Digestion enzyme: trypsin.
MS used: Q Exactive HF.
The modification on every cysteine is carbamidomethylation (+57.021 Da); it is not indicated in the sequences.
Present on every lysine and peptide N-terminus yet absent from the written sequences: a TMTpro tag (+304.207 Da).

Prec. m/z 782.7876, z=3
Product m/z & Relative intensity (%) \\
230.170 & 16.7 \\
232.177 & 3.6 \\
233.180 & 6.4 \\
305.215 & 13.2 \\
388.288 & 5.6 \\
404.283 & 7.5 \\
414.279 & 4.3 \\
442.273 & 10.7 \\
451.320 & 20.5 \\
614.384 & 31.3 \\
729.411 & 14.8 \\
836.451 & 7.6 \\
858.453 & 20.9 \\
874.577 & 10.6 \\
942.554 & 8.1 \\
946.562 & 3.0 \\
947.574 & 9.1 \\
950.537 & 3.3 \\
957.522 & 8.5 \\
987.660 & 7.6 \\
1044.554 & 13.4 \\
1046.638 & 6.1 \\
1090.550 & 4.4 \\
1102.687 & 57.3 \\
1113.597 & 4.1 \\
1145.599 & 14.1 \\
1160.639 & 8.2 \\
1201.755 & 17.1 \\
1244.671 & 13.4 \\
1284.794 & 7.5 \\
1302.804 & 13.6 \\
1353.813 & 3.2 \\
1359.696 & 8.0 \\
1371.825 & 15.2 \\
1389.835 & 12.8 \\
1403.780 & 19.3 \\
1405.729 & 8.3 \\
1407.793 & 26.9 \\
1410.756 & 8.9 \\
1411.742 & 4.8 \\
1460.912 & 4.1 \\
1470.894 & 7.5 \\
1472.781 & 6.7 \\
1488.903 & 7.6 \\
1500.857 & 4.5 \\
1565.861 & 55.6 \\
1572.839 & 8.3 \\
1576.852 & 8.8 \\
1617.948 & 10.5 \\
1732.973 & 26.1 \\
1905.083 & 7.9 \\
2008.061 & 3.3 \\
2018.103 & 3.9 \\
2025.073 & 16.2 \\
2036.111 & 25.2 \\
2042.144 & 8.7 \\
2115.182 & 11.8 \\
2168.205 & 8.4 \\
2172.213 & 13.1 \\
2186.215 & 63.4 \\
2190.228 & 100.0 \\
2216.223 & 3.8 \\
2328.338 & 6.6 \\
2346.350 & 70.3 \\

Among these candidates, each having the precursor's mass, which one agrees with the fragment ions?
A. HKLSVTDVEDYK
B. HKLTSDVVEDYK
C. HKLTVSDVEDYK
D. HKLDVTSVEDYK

D, i.e. HKLDVTSVEDYK. Matched b and y ions by option: 15 for A, 15 for B, 15 for C and 21 for D.

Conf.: 99%
Labelled peaks:
mz,ion
305.215,whole tag
414.279,a1
442.273,b1
451.320,y1
614.384,y2
729.411,y3
858.453,y4
874.577,b2
957.522,y5
987.660,b3
1044.554,y6
1102.687,b4
1145.599,y7
1201.755,b5
1244.671,y8
1284.794,b6-H2O
1302.804,b6
1359.696,y9
1371.825,b7-H2O
1389.835,b7
1460.912,a8
1470.894,b8-H2O
1472.781,y10
1488.903,b8
1617.948,b9
1732.973,b10
1905.083,y11
2346.350,parent